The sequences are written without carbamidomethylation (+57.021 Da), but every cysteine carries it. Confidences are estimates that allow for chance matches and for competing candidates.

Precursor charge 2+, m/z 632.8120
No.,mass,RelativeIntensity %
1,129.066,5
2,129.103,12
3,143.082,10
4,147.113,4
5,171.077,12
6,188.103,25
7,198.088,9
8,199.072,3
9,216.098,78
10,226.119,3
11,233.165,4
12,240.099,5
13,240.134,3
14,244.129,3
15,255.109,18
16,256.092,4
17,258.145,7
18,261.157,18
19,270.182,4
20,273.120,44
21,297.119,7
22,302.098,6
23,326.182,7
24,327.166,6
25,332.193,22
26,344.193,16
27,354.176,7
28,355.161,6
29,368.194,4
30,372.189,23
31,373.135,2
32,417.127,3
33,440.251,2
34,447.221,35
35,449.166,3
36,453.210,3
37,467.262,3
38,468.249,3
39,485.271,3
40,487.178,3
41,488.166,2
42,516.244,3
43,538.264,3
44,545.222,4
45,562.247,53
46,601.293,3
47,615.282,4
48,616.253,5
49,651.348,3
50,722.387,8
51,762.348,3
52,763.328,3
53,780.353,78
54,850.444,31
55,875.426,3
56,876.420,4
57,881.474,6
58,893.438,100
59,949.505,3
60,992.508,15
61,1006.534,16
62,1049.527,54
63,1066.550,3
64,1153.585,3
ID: NTGVLFAN[Deamidated]DANK
Conf.: 98%
Modifications: deamidation on N8
Formula: C54H85N15O20
Calculated mass: 1263.6095 Da
Mass error: -0.1 ppm
Bonds covered: 9 of 11
Fragment annotation:
  129.103 y1-H2O
  147.113 y1
  188.103 a2
  198.088 b2-H2O
  199.072 b2-NH3
  216.098 b2
  240.134 TGV-H2O internal
  244.129 y2-NH3
  255.109 b3-H2O
  256.092 b3-NH3
  258.145 TGV internal
  261.157 y2
  270.182 GVL internal
  273.120 b3
  302.098 AN[Deamidated]D internal
  332.193 y3
  344.193 a4
  354.176 b4-H2O
  355.161 b4-NH3
  372.189 b4
  373.135 AN[Deamidated]DA internal
  447.221 y4
  449.166 FAN[Deamidated]D internal
  467.262 b5-H2O
  468.249 b5-NH3
  485.271 b5
  545.222 y5-NH3
  562.247 y5
  616.253 y6-NH3
  762.348 y7-H2O
  763.328 y7-NH3
  780.353 y7
  875.426 y8-H2O
  893.438 y8
  992.508 y9
  1049.527 y10

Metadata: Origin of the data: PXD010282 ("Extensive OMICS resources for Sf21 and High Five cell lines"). Species listed for the study: Spodoptera frugiperda and Trichoplusia ni. Recorded for this sample: strain: High Five; material: cells; extract: tryptic peptides, high pH reversed-phase prefractionated; method: MaxQuant Andromeda peak list, HCD FTMS. The proteins underwent trypsin digestion. These are deconvoluted peaks, so an ion of higher charge, the precursor included, can appear at its 1+ m/z.